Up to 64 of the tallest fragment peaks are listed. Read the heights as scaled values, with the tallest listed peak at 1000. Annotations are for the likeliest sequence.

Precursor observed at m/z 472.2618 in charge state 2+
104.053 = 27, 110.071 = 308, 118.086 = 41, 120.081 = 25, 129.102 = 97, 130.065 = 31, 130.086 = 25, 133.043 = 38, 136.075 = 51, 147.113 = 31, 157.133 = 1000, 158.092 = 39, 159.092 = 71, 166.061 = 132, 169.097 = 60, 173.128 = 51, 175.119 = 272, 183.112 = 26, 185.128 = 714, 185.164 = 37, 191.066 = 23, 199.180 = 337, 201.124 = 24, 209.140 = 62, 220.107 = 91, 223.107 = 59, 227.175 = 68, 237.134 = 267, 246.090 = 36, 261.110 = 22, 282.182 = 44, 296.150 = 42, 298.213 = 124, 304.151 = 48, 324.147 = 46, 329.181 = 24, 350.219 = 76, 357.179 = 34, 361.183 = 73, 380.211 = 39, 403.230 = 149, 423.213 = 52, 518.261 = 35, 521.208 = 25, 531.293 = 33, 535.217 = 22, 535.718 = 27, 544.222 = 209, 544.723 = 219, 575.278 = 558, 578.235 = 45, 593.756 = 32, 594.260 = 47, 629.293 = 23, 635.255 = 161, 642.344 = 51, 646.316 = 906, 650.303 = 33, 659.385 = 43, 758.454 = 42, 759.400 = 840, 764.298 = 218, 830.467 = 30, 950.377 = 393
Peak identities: y1 at 175.119, y3 at 403.230, y4 at 518.261, y5 at 575.278, y6 at 646.316, y7 at 759.400, b2 at 185.128, b3 at 298.213, y1-NH3 at 158.092, y6-NH3 at 629.293, a2 at 157.133, II-CO internal at 199.180, II internal at 227.175, IAGD internal at 357.179
Putative peptide: AIIAGDIDR (near certain)
Modified residues: none; Chemical formula: C40H70N12O14; Precursor mass error: -4.7 ppm; Matched intensity: 58%; Cleavages seen: 6 of 8

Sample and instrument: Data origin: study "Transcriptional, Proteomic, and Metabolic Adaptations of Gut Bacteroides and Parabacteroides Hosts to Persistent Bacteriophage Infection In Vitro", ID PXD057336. For digestion, trypsin was used. Peptides were fragmented with HCD and the spectra were recorded on Orbitrap Exploris 480.